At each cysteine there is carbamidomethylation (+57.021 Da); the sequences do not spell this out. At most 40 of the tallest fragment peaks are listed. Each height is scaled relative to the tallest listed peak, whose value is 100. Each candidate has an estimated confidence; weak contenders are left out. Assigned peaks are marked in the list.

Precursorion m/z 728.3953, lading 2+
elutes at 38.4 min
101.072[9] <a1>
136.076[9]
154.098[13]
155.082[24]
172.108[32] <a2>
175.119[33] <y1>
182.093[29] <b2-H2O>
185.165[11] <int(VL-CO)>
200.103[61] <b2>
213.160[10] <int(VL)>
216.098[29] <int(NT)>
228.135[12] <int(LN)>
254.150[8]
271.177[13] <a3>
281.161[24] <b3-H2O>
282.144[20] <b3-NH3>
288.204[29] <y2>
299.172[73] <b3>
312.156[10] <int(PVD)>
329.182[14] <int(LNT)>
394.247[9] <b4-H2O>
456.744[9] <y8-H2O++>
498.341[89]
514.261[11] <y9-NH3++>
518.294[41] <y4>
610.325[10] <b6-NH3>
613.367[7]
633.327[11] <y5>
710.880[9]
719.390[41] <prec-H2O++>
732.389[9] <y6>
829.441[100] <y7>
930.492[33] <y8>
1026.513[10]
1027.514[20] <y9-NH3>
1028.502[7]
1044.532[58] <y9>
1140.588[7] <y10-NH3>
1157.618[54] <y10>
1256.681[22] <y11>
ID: QAVLNTPVDTEIR
Confidence: 99%
Molecular formula: C62H106N18O22
Calculated mass: 1454.7729 Da
Intensity explained: 83%
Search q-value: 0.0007

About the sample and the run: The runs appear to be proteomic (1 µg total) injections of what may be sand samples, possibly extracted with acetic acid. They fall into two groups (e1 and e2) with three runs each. Protease for the digest: trypsin. The fragmentation method was HCD.